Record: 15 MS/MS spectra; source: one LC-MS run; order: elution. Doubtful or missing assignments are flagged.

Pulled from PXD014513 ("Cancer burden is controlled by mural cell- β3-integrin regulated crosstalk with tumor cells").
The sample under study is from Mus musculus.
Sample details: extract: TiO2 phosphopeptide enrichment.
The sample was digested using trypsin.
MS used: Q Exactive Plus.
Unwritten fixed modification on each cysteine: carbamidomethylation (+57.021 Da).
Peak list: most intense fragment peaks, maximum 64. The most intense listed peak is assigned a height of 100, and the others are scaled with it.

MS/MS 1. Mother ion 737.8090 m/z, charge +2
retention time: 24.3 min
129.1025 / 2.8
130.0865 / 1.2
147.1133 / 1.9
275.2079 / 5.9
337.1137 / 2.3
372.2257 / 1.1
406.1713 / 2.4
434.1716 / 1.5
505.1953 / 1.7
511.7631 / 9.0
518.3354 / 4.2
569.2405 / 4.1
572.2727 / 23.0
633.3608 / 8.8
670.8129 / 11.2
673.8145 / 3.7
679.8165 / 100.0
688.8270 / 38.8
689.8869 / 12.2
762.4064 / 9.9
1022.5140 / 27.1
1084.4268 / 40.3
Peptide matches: {"(-17.03)-QSSS(+79.97)PYEDKDKK": 0.65, "(-17.03)-QS(+79.97)SSPYEDKDKK": 0.20, "(-17.03)-QSS(+79.97)SPYEDKDKK": 0.15}
What each peak is (first sequence): 147.1133 is y1; 275.2079 is y2; 518.3354 is y4; 633.3608 is y5; 762.4064 is y6; 1022.5140 is y8; 511.7631 is y8++; 129.1025 is y1-H2O; 130.0865 is y1-NH3; 372.2257 is y3-H2O; 688.8270 is precursor-H3PO4++; 505.1953 is internal-PYED

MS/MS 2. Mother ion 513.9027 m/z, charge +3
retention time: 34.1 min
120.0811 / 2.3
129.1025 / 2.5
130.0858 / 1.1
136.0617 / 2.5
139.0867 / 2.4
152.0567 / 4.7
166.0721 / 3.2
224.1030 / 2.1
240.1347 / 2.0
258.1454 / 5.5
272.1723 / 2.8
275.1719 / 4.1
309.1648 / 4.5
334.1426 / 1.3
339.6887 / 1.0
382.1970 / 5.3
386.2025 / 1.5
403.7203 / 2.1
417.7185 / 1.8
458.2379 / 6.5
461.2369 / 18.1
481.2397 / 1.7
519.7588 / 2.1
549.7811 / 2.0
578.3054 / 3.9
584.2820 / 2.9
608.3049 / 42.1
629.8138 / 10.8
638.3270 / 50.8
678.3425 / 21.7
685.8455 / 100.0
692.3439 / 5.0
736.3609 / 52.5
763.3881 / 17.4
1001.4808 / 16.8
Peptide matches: {"S(+79.97)PGRPTQGAFGEQK": 0.99}
What each peak is: 275.1719 is y2; 461.2369 is y4; 608.3049 is y5; 736.3609 is y7; 638.3270 is y12++; 458.2379 is y13+++; 129.1025 is y1-H2O; 130.0858 is y1-NH3; 258.1454 is y2-NH3; 386.2025 is y3-H2O; 629.8138 is y12-NH3++; 678.3425 is y13-NH3++; 224.1030 is b3-H3PO4; 578.3054 is b6-H3PO4; 763.3881 is b8-H3PO4; 382.1970 is b8-H3PO4++; 417.7185 is b9-H3PO4++; 519.7588 is b11-H3PO4++; 584.2820 is b12-H3PO4++; 334.1426 is internal-FGE; 120.0811 is immonium F

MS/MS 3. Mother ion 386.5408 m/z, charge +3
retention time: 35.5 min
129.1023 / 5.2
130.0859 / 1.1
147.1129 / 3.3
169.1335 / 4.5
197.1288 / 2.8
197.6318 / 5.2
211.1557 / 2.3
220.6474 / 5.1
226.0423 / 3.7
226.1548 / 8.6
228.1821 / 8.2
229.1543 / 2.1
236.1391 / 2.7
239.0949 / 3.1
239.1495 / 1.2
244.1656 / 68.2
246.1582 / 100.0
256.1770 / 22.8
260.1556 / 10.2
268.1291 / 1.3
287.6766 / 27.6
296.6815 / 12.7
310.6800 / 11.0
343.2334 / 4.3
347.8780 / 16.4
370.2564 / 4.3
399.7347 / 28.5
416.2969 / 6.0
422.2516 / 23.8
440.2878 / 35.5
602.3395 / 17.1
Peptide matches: {"RVPS(+79.97)PTPVPK": 0.95}
What each peak is: 147.1129 is y1; 244.1656 is y2; 343.2334 is y3; 440.2878 is y4; 220.6474 is y4++; 256.1770 is b2; 129.1023 is y1-H2O; 130.0859 is y1-NH3; 226.1548 is y2-H2O; 239.1495 is b2-NH3; 422.2516 is b4-H3PO4; 260.1556 is b5-H3PO4++; 310.6800 is b6-H3PO4++; 228.1821 is a2; 169.1335 is internal-VP-CO; 197.1288 is internal-VP

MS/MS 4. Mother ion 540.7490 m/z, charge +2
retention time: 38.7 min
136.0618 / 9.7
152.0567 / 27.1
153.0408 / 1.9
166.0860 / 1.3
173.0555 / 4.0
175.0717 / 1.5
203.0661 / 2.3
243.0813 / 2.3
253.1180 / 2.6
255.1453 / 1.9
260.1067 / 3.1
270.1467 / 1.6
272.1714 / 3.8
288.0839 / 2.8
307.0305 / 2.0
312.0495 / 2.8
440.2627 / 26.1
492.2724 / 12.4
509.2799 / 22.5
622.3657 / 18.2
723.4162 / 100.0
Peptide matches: {"VCTIS(+79.97)PAPR": 0.98}
What each peak is: 272.1714 is y2; 440.2627 is y4; 260.1067 is b2; 255.1453 is y2-NH3; 509.2799 is y5-H3PO4; 622.3657 is y6-H3PO4; 723.4162 is y7-H3PO4

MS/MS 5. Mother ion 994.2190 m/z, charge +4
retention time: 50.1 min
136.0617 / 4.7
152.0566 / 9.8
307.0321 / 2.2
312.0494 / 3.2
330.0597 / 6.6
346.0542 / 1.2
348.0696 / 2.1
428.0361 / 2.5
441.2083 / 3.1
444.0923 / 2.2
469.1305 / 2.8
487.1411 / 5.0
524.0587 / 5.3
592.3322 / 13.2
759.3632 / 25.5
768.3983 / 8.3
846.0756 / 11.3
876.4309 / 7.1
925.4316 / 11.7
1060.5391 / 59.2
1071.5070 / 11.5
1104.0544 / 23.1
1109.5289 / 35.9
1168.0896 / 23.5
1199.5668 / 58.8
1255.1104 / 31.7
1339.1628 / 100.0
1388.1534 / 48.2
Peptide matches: {"KANSTQEPSQQPASSGASPLSASEGPES(+79.97)PGSSRPSVAGLR": 0.90}
What each peak is: 592.3322 is y12++; 925.4316 is y18++; 1109.5289 is y22++; 1388.1534 is y29++; 759.3632 is b7; 1071.5070 is b10; 1199.5668 is b11; 768.3983 is y16-H3PO4++; 876.4309 is y18-H3PO4++; 1060.5391 is y22-H3PO4++; 1104.0544 is y23-H3PO4++; 1168.0896 is y25-H3PO4++; 1255.1104 is y27-H3PO4++; 1339.1628 is y29-H3PO4++; 441.2083 is internal-PSQQ

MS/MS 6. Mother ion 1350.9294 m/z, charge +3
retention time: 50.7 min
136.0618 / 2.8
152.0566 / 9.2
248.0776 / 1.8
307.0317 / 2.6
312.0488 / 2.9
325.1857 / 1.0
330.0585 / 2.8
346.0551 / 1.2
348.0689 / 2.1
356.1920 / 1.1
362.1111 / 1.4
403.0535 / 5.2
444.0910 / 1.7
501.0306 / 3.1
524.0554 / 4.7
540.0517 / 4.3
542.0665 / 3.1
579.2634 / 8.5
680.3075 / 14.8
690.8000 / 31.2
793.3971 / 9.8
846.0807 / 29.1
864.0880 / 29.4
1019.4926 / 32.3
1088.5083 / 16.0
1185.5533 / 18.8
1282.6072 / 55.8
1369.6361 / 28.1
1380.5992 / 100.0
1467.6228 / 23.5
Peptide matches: {"NIQQDNSEAGTQPQVQTDGQQTSQSPPS(+79.97)PELTSEESK": 0.90}
What each peak is: 579.2634 is y5; 680.3075 is y6; 793.3971 is y7; 1019.4926 is y9; 1380.5992 is y12; 690.8000 is y12++; 1467.6228 is y13; 356.1920 is b3; 1088.5083 is y10-H3PO4; 1185.5533 is y11-H3PO4; 1282.6072 is y12-H3PO4; 1369.6361 is y13-H3PO4; 325.1857 is internal-PQV; 362.1111 is internal-PPS(+79.97)

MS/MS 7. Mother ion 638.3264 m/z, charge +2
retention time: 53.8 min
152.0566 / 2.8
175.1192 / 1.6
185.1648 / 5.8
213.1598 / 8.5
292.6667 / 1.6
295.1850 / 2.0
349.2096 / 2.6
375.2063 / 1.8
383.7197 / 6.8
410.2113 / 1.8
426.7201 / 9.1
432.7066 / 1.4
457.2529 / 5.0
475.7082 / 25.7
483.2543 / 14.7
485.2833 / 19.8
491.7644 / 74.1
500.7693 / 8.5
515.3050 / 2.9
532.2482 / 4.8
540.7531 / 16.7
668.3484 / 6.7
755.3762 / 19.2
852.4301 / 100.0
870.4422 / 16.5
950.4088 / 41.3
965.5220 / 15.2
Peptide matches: {"LVLPSNS(+79.97)PNVR": 0.95}
What each peak is: 175.1192 is y1; 485.2833 is y4; 950.4088 is y8; 475.7082 is y8++; 532.2482 is y9++; 213.1598 is b2; 668.3484 is y6-H3PO4; 755.3762 is y7-H3PO4; 852.4301 is y8-H3PO4; 426.7201 is y8-H3PO4++; 965.5220 is y9-H3PO4; 185.1648 is a2

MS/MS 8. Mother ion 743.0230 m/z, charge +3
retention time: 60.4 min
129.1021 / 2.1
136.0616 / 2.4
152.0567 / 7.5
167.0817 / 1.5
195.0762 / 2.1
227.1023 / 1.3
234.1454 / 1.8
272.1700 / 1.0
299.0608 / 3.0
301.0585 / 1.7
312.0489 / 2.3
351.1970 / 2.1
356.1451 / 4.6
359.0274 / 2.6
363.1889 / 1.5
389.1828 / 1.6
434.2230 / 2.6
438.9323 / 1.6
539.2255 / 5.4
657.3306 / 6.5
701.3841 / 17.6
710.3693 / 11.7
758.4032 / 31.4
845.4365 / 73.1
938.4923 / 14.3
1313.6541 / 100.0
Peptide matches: {"SS(+79.97)PYGTLKPEEISGPGLAESK": 0.70, "S(+79.97)SPYGTLKPEEISGPGLAESK": 0.15}
What each peak is (first sequence): 234.1454 is y2; 363.1889 is y3; 434.2230 is y4; 701.3841 is y7; 351.1970 is y7++; 758.4032 is y8; 845.4365 is y9; 1313.6541 is y13; 657.3306 is y13++; 938.4923 is y18++; 129.1021 is y1-H2O; 710.3693 is precursor-H3PO4+++; 227.1023 is internal-PE; 356.1451 is internal-PEE

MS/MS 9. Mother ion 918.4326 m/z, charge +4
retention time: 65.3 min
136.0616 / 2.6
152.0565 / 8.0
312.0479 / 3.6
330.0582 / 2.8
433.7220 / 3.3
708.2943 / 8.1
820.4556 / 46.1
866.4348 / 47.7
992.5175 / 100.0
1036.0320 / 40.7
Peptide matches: {"ITS(+79.97)VSTGNLCTEEQSPPPRPEAYPIPTQTYTR": 0.20, "ITSVS(+79.97)TGNLCTEEQSPPPRPEAYPIPTQTYTR": 0.15, "IT(+79.97)SVSTGNLCTEEQSPPPRPEAYPIPTQTYTR": 0.10, "ITSVST(+79.97)GNLCTEEQSPPPRPEAYPIPTQTYTR": 0.05}
What each peak is (first sequence): 866.4348 is y7; 433.7220 is y7++; 992.5175 is y17++; 1036.0320 is y18++; 708.2943 is b7-H2O

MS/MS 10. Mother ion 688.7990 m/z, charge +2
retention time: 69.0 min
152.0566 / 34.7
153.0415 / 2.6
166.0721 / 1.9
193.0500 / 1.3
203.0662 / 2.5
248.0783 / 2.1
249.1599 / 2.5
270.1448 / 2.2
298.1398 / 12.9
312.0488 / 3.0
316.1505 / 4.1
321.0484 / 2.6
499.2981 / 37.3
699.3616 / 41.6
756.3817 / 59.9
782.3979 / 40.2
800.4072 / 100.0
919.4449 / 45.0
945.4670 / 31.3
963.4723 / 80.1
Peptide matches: {"DSLYTS(+79.97)MPNLR": 0.95}
What each peak is: 499.2981 is y4; 203.0662 is b2; 316.1505 is b3; 699.3616 is y6-H3PO4; 800.4072 is y7-H3PO4; 963.4723 is y8-H3PO4; 298.1398 is b3-H2O

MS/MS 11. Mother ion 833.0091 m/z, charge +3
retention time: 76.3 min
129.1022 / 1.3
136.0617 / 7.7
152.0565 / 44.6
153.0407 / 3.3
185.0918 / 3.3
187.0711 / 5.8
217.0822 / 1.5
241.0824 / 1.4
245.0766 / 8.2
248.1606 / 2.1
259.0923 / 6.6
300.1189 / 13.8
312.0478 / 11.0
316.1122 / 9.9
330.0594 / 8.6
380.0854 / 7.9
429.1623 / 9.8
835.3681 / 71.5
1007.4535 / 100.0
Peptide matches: {"(+42.01)-AADEEPDS(+79.97)PSGALQTAAEEEETK": 0.70, "(+42.01)-AADEEPDSPS(+79.97)GALQTAAEEEETK": 0.15}
What each peak is (first sequence): 248.1606 is y2; 835.3681 is y7; 1007.4535 is y9; 185.0918 is b2; 300.1189 is b3; 429.1623 is b4; 129.1022 is y1-H2O; 187.0711 is internal-AD; 217.0822 is internal-DE-CO; 241.0824 is internal-EE-H2O; 245.0766 is internal-DE; 259.0923 is internal-EE; 316.1122 is internal-ADE; 380.0854 is internal-PDS(+79.97)

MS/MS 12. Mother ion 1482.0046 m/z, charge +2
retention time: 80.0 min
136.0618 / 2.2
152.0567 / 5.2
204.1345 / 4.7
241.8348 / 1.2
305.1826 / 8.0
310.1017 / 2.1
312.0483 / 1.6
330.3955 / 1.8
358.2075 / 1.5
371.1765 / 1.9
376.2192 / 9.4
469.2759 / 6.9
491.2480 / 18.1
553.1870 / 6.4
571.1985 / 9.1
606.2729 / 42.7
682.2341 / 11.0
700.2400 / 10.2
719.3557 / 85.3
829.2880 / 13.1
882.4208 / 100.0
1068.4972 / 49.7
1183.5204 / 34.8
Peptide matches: {"GDAET(+79.97)DEEDDYDDDDDWYLDDATGK": 0.95}
What each peak is: 204.1345 is y2; 305.1826 is y3; 376.2192 is y4; 491.2480 is y5; 606.2729 is y6; 719.3557 is y7; 882.4208 is y8; 1068.4972 is y9; 1183.5204 is y10; 358.2075 is y4-H2O; 571.1985 is b6-H3PO4; 700.2400 is b7-H3PO4; 829.2880 is b8-H3PO4

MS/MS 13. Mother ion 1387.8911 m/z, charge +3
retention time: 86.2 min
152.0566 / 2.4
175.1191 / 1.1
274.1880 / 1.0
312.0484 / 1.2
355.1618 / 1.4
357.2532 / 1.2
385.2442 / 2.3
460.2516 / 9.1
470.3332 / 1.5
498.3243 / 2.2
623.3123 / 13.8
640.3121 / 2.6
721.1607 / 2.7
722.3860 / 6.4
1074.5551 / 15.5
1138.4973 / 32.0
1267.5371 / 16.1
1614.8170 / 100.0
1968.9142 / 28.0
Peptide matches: {"EIQNMDDNIDETYGVNVQFES(+79.97)DEEEGDEDVYGEVR": 0.30, "EIQNMDDNIDETY(+79.97)GVNVQFESDEEEGDEDVYGEVR": 0.15, "EIQNMDDNIDET(+79.97)YGVNVQFESDEEEGDEDVYGEVR": 0.15}
What each peak is (first sequence): 175.1191 is y1; 274.1880 is y2; 460.2516 is y4; 623.3123 is y5; 722.3860 is y6; 1138.4973 is y10; 1267.5371 is y11

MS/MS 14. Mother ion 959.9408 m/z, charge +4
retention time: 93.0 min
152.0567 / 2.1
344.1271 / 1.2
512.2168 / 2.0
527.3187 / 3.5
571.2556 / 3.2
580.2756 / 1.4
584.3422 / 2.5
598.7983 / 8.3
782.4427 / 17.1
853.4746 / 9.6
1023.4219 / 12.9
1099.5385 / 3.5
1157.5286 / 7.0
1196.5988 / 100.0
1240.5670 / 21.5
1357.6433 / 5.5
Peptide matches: {"TSPSSFPS(+79.97)PSTQPPGPSWTATFDTVPMDAPTGPPVSK": 0.15, "TS(+79.97)PSSFPSPSTQPPGPSWTATFDTVPMDAPTGPPVSK": 0.15}
What each peak is (first sequence): 527.3187 is y5; 584.3422 is y6; 782.4427 is y8; 853.4746 is y9; 1099.5385 is y11; 1196.5988 is y12; 598.7983 is y12++; 344.1271 is internal-PMD; 512.2168 is internal-PMDAP

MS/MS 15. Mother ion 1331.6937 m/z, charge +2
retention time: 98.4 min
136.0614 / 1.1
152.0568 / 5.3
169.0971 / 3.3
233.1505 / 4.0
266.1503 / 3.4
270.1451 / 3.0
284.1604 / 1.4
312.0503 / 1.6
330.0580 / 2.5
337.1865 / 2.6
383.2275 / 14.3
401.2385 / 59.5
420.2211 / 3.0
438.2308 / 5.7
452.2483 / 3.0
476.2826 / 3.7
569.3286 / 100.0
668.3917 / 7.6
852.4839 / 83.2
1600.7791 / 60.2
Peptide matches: {"KPSPTQAAET(+79.97)PALDLPLPSVPAPATL": 0.35, "KPS(+79.97)PTQAAETPALDLPLPSVPAPATL": 0.20}
What each peak is (first sequence): 233.1505 is y2; 401.2385 is y4; 569.3286 is y6; 668.3917 is y7; 852.4839 is y9; 1600.7791 is b15; 383.2275 is y4-H2O; 169.0971 is internal-PA; 266.1503 is internal-PAP; 270.1451 is internal-PAT; 284.1604 is internal-PSV; 337.1865 is internal-PAPA; 452.2483 is internal-PSVPA